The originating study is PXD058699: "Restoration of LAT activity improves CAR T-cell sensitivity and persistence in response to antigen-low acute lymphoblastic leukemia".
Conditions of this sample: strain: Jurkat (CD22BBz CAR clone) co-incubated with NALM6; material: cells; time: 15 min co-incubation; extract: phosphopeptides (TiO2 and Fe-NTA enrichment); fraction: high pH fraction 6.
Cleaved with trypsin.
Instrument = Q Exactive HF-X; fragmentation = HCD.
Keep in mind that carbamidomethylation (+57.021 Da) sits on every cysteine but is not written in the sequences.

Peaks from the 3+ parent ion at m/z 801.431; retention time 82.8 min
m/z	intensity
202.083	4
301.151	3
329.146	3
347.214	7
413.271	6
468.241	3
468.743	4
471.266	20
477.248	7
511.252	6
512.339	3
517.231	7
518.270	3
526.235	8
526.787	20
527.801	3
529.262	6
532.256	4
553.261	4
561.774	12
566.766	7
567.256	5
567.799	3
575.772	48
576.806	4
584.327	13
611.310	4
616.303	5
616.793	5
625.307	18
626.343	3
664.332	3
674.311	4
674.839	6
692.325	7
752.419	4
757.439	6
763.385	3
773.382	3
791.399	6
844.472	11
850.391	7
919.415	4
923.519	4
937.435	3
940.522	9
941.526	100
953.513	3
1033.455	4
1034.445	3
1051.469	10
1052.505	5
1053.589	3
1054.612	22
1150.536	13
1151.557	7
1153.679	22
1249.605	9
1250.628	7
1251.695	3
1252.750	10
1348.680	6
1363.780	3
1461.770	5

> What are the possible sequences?
  SPR[Label:13C(6)]PAS[Phospho]PASNVVVLPSGSTVYVK[Label:2H(4)] (confident)

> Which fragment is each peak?
y3 +YVK[Label:2H(4)] at 413.271; y4 +V at 512.339; y7 +GST at 757.439; y8 +S at 844.472; y9 +P at 941.526; y9^2 at 471.266; y10 +L at 1054.612; y11 +V at 1153.679; y12 +V at 1252.750; b3 +SPR[Label:13C(6)] at 347.214; b8 at 850.391; b9 +S at 937.435; b10 +N at 1051.469; b10^2 at 526.235; b11 +V at 1150.536; b11^2 at 575.772; b12 +V at 1249.605; b12^2 at 625.307; b13 +V at 1348.680; b13^2 at 674.839; b14 +L at 1461.770; y9-H2O at 923.519; b6-H3PO4 at 584.327; b8-H3PO4 at 752.419; b9-H2O at 919.415; b10-H2O at 1033.455; b10-NH3 at 1034.445; b10-H3PO4^2 at 477.248; b10-H2O^2 at 517.231; b11-H3PO4^2 at 526.787; b11-H2O^2 at 566.766; b11-NH3^2 at 567.256; b12-H2O^2 at 616.303; b12-NH3^2 at 616.793; b14-H3PO4 at 1363.780; internal SN at 202.083; internal SNV at 301.151; internal PSGS at 329.146; internal PSGSTV at 529.262; internal PR[Label:13C(6)]PAS[Phospho]P at 692.325

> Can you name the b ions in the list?
b3, b8, b9, b10, b11, b12, b13 and b14.

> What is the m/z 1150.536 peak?
Peak m/z 1150.536 -> b11: the first 11 residues (SPRPASPASNV), charge 1+.

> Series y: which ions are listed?
y3, y4, y7, y8, y9, y10, y11 and y12.